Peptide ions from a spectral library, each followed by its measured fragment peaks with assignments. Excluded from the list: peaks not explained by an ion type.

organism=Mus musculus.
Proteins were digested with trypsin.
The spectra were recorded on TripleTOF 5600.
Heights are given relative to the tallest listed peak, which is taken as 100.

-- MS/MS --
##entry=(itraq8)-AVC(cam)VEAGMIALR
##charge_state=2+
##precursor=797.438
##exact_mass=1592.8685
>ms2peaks
• (158.090,2) [y1-NH3]
• (175.119,8) [y1]
• (305.208,4) [cleaved tag]
• (348.253,2) [a1]
• (359.238,2) [y3]
• (376.249,17) [b1]
• (447.326,2) [a2]
• (475.314,8) [b2]
• (586.331,2) [y5-NH3]
• (660.382,3) [y6]
• (731.421,8) [y7]
• (860.465,4) [y8]
• (934.500,3) [b6]
• (959.521,4) [y9]
• (991.512,3) [b7]
• (1119.563,19) [y10]
• (1122.569,3) [b8]
• (1218.625,18) [y11]
• (1235.632,2) [b9]
• (1288.682,3) [b10-H2O]
• (1306.671,2) [b10]
• (1593.873,100) [precursor]
Conf.: 0.99

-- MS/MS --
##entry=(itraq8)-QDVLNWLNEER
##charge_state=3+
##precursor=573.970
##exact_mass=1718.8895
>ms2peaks
• (159.092,45) [imm W]
• (175.118,36) [y1]
• (228.133,8) [LN internal]
• (244.093,7) [NE internal]
• (304.159,13) [y2]
• (433.264,25) [b1]
• (547.244,30) [y4]
• (548.291,100) [b2]
• (619.375,17) [a3]
• (647.360,33) [b3]
• (660.342,28) [y5]
• (760.440,16) [b4]
• (846.411,18) [y6]
• (874.497,10) [b5]
• (960.445,17) [y7]
• (1073.539,13) [y8]
Conf.: 0.99

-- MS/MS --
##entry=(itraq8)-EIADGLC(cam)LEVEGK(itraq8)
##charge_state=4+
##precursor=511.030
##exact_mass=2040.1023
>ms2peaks
• (102.056,18) [imm E]
• (133.043,43) [imm C(cam)]
• (305.211,23) [cleaved tag]
• (406.261,18) [a1]
• (434.263,100) [b1]
• (451.310,69) [y1]
• (508.335,97) [y2]
• (519.339,18) [a2]
• (529.325,11) [b2-H2O]
• (547.344,59) [b2]
• (618.375,27) [b3]
• (619.362,23) [y3-H2O]
• (637.389,34) [y3]
• (733.399,26) [b4]
• (736.444,26) [y4]
• (790.429,26) [b5]
• (875.509,13) [a6]
• (903.492,25) [b6]
• (1063.534,22) [b7]
Conf.: 0.99

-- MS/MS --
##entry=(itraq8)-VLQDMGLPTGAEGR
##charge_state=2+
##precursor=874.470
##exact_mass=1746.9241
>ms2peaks
• (175.119,17) [y1]
• (232.142,25) [y2]
• (376.280,20) [a1]
• (404.275,100) [b1]
• (456.208,13) [PTGAE internal]
• (517.367,23) [b2]
• (645.426,14) [b3]
• (670.321,22) [y7-NH3]
• (687.343,25) [y7]
• (760.445,31) [b4]
• (800.418,12) [y8]
• (857.448,18) [y9]
• (891.500,12) [b5]
• (948.509,19) [b6]
• (988.486,44) [y10]
• (1061.598,14) [b7]
• (1103.519,34) [y11]
• (1231.581,18) [y12]
• (1344.652,77) [y13]
Conf.: 0.99

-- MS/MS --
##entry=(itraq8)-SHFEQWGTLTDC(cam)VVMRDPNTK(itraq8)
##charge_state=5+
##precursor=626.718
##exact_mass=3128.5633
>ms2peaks
• (110.071,54) [imm H]
• (133.042,26) [imm C(cam)]
• (159.090,69) [imm W]
• (305.209,32) [cleaved tag]
• (392.243,65) [b1]
• (451.314,88) [y1]
• (501.315,33) [a2]
• (511.293,39) [b2-H2O]
• (529.301,28) [b2]
• (552.361,30) [y2]
• (583.317,28) [y7++]
• (639.312,22) [b8++]
• (648.376,29) [a3]
• (676.372,23) [b3]
• (763.458,34) [y4]
• (777.422,17) [a4]
• (805.410,100) [b4]
• (933.468,76) [b5]
• (1119.546,27) [b6]
• (1176.573,58) [b7]
• (1259.603,54) [b8-H2O]
• (1264.703,72) [y8]
• (1363.764,29) [y9]
• (1523.808,18) [y10]
Conf.: 0.99

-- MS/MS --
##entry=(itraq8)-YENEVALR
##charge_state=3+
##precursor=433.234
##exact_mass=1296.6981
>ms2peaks
• (136.075,89) [imm Y]
• (158.093,22) [y1-NH3]
• (175.118,100) [y1]
• (271.175,19) [y2-NH3]
• (359.241,48) [y3]
• (440.282,17) [a1]
• (458.307,24) [y4]
• (468.272,42) [b1]
• (569.322,23) [a2]
• (587.343,13) [y5]
• (597.326,15) [b2]
• (711.369,14) [b3]
Conf.: 0.90